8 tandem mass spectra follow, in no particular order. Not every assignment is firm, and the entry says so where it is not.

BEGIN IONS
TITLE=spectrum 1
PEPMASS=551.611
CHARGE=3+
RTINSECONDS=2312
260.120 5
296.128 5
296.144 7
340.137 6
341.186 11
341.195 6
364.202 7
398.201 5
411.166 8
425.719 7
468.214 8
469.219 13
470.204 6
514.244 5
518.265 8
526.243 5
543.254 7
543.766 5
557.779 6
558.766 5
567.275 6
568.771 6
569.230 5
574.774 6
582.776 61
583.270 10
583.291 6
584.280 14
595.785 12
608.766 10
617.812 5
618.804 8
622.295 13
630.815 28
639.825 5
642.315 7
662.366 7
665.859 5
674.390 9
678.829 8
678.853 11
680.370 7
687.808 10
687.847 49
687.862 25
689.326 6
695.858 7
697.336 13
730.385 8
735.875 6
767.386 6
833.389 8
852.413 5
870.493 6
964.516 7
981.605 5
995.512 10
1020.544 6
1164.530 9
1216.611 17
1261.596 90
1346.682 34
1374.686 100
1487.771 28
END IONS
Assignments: 1374.69 -> b14, 1261.60 -> b13, 582.78 -> b12++, 687.85 -> b14++, 1346.68 -> a14, 1487.77 -> b15, 697.34 -> b7, 622.30 -> b13-H2O++, 1164.53 -> b12, 468.21 -> internal-PPGSE, 411.17 -> b4, 296.14 -> b3, 735.88 -> b15-NH3++
Hits: {"ASHDSAKPPGSEPILF": "60%"}

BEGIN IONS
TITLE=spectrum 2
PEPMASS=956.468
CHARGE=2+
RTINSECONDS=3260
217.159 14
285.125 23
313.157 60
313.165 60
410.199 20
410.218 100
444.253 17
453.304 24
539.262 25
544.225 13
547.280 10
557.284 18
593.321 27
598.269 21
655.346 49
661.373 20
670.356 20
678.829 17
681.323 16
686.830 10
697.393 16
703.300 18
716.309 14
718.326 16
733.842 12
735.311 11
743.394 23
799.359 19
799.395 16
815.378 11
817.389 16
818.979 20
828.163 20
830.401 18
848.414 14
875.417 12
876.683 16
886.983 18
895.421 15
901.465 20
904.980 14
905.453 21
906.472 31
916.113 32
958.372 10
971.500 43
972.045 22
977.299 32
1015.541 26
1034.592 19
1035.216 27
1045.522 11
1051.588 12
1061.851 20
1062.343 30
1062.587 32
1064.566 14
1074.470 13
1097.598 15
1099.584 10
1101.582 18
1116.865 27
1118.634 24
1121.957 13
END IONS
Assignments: 313.16 -> y2, 655.35 -> b6, 815.38 -> b7
Hits: {"IQQVGEC[+57.0215]PFQTTIPFF": "60%"}

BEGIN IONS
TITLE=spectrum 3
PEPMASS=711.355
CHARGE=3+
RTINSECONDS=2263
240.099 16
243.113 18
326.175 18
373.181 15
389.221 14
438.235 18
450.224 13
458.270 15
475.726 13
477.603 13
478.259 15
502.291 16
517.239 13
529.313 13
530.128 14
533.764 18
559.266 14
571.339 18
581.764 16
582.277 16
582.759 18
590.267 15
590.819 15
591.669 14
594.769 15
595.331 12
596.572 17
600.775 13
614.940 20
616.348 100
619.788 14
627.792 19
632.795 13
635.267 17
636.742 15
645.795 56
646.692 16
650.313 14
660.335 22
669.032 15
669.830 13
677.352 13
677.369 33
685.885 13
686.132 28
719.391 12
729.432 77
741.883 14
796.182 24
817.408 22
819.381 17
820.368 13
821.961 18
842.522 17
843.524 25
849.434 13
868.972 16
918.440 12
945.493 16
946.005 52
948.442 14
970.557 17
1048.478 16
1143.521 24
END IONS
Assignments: 616.35 -> y5, 729.43 -> y6, 645.80 -> b11++, 243.11 -> b2, 819.38 -> b7, 970.56 -> y8, 842.52 -> y7, 945.49 -> y16++, 502.29 -> y4, 581.76 -> b10++, 389.22 -> y3, 517.24 -> b9++, 918.44 -> b8
Hits: {"[+57.0215]-GQMSTKEVDEQILNIQNK": "65%"}

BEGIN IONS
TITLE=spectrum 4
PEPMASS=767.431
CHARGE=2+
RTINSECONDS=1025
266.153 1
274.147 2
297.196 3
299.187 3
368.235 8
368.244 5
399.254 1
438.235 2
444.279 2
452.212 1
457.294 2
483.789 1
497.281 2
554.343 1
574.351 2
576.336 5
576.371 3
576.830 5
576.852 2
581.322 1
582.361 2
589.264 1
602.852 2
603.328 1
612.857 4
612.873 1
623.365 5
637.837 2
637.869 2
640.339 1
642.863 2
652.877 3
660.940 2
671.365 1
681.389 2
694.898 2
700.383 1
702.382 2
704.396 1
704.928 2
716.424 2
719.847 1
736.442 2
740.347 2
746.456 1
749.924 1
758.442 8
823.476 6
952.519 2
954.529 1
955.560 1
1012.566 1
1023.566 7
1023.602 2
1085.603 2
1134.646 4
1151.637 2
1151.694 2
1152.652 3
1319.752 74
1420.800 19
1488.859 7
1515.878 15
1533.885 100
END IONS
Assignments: 1533.89 -> prec, 1319.75 -> y11, 1420.80 -> y12, 758.44 -> prec-H2O++, 368.24 -> internal-PAKA, 1023.57 -> y8, 823.48 -> y6, 623.37 -> y4, 576.34 -> y9++, 1134.65 -> y9-NH3, 612.86 -> b11++, 297.20 -> internal-PAK, 702.38 -> y12-NH3++, 1151.64 -> y9, 952.52 -> y7, 582.36 -> b6, 602.85 -> y10-H2O++, 736.44 -> y5, 438.24 -> y3, 603.33 -> y10-NH3++
Hits: {"ITPAKAESIK[+57.0215]QYK": "75%"}

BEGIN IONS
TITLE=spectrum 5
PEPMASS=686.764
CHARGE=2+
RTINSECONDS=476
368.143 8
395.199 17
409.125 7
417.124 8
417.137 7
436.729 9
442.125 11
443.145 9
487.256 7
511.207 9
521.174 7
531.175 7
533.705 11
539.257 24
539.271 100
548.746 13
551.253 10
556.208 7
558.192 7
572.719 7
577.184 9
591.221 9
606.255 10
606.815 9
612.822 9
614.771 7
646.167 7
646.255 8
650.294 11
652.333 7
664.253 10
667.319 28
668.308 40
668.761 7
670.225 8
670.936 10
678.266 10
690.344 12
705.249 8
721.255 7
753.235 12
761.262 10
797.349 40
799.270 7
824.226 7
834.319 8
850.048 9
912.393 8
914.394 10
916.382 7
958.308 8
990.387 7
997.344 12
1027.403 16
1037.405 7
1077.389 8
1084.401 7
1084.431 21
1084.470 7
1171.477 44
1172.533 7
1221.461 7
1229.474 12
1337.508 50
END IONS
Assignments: 1171.48 -> y11, 668.31 -> y6, 797.35 -> y7, 539.26 -> y5, 1084.43 -> y10, 395.20 -> y3, 1027.40 -> y9, 650.29 -> y6-H2O, 533.71 -> y10-H2O++, 678.27 -> prec-NH3++, 443.15 -> b5-H2O, 705.25 -> b7, 912.39 -> y8, 558.19 -> b6-H2O
Hits: {"[+57.0215]-SGSGDDEEGSYGR": "40%"}

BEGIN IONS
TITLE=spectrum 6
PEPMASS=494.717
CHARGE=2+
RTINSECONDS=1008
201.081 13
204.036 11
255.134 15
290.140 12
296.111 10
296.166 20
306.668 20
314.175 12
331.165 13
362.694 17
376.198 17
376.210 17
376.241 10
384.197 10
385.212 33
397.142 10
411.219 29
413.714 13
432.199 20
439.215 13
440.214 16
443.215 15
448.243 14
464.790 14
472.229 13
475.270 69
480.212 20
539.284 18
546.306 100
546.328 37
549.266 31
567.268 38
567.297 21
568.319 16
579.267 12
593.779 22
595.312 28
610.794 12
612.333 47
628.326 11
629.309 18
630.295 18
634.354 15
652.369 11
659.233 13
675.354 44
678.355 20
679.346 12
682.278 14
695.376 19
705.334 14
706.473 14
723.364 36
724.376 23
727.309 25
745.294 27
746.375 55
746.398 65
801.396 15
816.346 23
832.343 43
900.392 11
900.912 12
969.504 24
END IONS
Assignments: 832.34 -> y7, 723.36 -> b6, 705.33 -> b6-H2O
Hits: {"[+57.0215]-VPHGFQC[+57.0215]S": "35%"}

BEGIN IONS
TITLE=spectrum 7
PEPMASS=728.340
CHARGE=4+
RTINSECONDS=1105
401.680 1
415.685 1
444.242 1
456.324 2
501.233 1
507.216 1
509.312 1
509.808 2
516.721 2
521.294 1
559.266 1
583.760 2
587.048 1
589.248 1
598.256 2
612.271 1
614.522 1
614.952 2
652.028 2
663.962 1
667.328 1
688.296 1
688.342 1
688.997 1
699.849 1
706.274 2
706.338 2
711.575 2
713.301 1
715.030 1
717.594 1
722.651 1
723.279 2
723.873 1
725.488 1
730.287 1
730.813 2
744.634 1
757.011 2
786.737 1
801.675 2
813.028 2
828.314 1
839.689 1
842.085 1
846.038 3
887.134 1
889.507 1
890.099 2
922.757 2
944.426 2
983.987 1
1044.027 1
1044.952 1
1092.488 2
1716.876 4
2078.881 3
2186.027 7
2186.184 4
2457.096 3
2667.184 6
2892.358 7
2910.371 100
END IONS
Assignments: no assignments
Hits: none found

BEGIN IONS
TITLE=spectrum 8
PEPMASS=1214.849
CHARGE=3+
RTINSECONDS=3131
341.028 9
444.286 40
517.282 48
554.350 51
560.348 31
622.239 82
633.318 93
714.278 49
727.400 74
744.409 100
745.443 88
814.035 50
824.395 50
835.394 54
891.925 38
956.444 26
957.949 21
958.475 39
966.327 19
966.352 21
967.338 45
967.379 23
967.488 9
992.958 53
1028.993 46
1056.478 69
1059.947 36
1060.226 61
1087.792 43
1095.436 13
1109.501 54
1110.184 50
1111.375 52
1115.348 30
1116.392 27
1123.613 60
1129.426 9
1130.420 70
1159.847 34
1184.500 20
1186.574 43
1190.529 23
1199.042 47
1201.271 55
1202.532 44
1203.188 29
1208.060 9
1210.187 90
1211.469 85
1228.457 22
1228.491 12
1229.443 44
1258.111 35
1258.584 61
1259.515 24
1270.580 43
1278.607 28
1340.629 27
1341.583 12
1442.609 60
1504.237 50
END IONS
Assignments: 744.41 -> b7, 1111.38 -> y9-H2O, 1228.46 -> y10, 966.33 -> y8
Hits: {"LFALNGQPNEEDEDPLESESSIVYDDEEENSE": "60%"}

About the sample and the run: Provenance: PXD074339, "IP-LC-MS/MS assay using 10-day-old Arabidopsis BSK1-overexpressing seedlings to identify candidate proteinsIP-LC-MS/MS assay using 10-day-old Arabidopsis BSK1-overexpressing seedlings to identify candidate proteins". Source species: Arabidopsis thaliana. Recorded for this sample: material: seedlings; time: 10 days; extract: anti-GFP immunoprecipitation. Digestion: trypsin. Precursors were fragmented using CID; instrument: timsTOF Pro.